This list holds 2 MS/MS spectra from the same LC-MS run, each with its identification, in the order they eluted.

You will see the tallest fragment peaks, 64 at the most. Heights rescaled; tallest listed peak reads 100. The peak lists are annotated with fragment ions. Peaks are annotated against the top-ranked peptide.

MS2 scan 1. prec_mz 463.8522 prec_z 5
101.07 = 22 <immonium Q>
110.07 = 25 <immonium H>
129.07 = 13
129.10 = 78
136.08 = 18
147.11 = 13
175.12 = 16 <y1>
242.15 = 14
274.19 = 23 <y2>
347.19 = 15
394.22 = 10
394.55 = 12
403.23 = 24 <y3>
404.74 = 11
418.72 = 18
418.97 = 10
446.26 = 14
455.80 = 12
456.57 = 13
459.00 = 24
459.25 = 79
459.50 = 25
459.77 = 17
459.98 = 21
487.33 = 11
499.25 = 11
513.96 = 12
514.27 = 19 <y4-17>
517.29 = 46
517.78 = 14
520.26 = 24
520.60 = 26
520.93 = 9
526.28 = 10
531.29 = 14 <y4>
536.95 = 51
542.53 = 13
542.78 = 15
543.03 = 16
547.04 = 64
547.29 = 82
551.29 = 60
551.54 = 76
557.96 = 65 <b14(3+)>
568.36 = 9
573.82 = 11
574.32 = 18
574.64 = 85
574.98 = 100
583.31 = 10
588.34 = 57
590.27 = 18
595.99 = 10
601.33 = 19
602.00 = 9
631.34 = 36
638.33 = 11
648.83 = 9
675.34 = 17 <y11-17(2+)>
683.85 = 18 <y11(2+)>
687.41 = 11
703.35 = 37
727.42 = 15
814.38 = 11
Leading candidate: IGRILQMHANHREDIQEVR
Est. probability: 90%
Modified residues: none | Cleavages seen: 6 of 18 | Measured neutral mass: 2314.225 Da

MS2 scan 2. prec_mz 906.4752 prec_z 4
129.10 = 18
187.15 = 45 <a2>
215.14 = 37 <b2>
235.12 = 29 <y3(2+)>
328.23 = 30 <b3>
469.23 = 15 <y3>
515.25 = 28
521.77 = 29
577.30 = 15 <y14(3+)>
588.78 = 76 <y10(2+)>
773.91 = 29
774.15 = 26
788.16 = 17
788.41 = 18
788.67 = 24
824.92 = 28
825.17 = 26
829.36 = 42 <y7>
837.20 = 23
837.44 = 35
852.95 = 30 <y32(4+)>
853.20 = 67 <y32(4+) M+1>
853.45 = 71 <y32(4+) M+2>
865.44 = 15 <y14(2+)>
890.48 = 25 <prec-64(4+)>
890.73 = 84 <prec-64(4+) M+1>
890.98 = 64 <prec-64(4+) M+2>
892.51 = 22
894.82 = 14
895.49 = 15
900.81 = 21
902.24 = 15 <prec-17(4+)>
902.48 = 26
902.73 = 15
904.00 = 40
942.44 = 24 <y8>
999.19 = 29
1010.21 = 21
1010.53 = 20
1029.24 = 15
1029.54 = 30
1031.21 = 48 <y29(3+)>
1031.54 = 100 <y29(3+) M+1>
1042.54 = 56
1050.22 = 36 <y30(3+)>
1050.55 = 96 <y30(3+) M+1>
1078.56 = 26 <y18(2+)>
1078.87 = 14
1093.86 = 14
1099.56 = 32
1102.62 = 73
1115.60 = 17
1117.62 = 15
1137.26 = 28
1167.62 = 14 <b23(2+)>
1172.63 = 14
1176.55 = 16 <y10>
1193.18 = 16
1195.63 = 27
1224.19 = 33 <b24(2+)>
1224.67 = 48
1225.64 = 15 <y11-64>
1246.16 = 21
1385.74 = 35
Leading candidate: TILM[+15.9949]GPPGAGKGTQAAVLVDRFHIPHISTGDM[+15.9949]FR
Est. probability: 90%
Modified residues: oxidation on M4 and oxidation on M32 | Cleavages seen: 11 of 33 | Measured neutral mass: 3621.872 Da

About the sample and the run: This one is from Acididesulfobacillus acetoxydans. Recorded for this sample: strain: DSM 29876; material: cells; medium: anoxic basal medium with glycerol and yeast extract; time: mid-exponential phase; treatment: sulfate as electron acceptor (20 mM sulfate). The protease used was trypsin. Mass spectrometer Orbitrap Exploris 480, fragmentation HCD.